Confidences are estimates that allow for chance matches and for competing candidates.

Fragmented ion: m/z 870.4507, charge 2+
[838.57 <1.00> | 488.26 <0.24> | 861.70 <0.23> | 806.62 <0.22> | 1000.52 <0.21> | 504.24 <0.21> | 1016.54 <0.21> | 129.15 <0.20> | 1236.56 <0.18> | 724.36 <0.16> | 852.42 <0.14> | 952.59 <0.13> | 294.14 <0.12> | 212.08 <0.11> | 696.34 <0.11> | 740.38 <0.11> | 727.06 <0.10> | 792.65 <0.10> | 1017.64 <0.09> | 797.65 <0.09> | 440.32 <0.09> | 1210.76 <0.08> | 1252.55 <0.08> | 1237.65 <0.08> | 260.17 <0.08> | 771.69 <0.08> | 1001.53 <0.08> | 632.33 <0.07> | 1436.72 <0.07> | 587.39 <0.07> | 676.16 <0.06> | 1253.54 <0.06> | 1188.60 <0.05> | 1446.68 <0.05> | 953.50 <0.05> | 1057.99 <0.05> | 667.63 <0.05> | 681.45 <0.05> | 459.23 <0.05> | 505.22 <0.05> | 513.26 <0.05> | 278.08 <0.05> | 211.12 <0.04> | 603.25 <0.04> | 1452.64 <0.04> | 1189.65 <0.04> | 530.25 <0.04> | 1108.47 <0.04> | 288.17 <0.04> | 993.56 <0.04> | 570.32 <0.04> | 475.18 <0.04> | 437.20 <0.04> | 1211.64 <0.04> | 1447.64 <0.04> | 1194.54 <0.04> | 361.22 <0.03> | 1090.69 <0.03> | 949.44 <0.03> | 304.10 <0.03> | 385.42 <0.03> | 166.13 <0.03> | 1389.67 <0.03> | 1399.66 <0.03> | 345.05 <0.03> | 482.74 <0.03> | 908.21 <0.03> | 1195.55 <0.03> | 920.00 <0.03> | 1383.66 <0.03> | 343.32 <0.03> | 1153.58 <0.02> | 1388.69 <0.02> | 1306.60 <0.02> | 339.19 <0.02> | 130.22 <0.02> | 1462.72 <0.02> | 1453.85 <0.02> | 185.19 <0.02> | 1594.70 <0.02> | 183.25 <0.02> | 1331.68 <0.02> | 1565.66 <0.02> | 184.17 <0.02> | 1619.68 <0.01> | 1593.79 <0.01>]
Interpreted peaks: 294.14 (y2), 504.24 (y4), 632.33 (y5), 1016.54 (y9), 1153.58 (y10), 1210.76 (y11), 727.06 (y14^2+), 792.65 (y15^2+), 288.17 (b2), 345.05 (b3), 459.23 (b4), 530.25 (b5), 587.39 (b6), 724.36 (b7), 1108.47 (b11), 1236.56 (b12), 1446.68 (b14), 1593.79 (b15), 797.65 (b15^2+), 513.26 (b5-NH3), 570.32 (b6-NH3), 260.17 (a2), 696.34 (a7), 129.15 (a1 or y1-H2O), 861.70 (p-H2O^2+), 505.22 (y4 M+1), 1017.64 (y9 M+1), 1211.64 (y11 M+1), 1237.65 (b12 M+1), 1447.64 (b14 M+1)
Call: (+57.02)-VMGNAGHPSSLKPIM(+15.99)K
Certainty: 50%
Runners-up: (+57.02)-VMGNAGHPSSLKP(+15.99)IMK, 25%; VM(+57.02)GNAGHPSSLKPIM(+15.99)K, 10%
Positional isomers that this scan does not fully resolve.

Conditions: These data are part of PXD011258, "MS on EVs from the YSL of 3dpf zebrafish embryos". organism=Danio rerio. Conditions of this sample: material: extracellular vesicles. Proteolysis was carried out with trypsin. Setup: LTQ Orbitrap, HCD. Expect fragment mass errors of up to 0.5 m/z.